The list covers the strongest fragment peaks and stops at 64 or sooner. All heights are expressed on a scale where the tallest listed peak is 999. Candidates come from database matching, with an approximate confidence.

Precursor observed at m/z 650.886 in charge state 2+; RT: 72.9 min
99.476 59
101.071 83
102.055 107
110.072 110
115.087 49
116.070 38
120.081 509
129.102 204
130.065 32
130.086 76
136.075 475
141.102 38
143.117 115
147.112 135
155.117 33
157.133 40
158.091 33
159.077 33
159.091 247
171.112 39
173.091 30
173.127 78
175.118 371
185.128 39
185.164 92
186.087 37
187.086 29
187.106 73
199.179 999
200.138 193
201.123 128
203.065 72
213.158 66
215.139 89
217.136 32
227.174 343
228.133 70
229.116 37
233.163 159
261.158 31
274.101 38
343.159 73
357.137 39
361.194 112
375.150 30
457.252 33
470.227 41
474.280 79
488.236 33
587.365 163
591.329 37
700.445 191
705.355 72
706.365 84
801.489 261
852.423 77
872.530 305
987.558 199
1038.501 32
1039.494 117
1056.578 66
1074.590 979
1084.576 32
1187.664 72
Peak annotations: 175.118 -> y1 +R | 361.194 -> y2 +W | 474.280 -> y3 +L | 587.365 -> y4 +L | 700.445 -> y5 +L | 801.489 -> y6 +T | 872.530 -> y7 +A | 987.558 -> y8 +D | 1074.590 -> y9 +S | 1187.664 -> y10 +L | 227.174 -> b2 +LL | 158.091 -> y1-NH3 | 457.252 -> y3-NH3 | 1056.578 -> y9-H2O | 199.179 -> a2 | 173.091 -> int. AT | 173.127 -> int. LS-CO | 201.123 -> int. LS | 203.065 -> int. SD | 215.139 -> int. TL | 274.101 -> int. SDA | 375.150 -> int. SDAT | 159.091 -> imm(W)
First choice: LLSDATLLLWR
Confidence: firm, 99%
Modifications: none | Elemental formula: C61H101N15O16 | Calculated mass: 1299.7551 Da | Matched intensity: 57% | Bond coverage: 10 of 10 | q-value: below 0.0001 | Protein: Uncharacterized protein (PHATRDRAFT_45513, B7FXY0) | Location: 510-520 | Precursor neutral mass: 1299.757 Da | Order taken from the database: none

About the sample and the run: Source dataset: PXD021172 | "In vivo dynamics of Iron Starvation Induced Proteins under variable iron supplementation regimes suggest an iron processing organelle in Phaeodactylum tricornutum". Biological source: Phaeodactylum tricornutum. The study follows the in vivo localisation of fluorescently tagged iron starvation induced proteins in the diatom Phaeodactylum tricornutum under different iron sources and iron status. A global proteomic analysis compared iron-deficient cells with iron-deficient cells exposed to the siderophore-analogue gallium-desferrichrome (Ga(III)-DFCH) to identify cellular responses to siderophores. Experimental condition: material: cells. The peptides result from digestion with trypsin. Which instrument? Q Exactive Plus.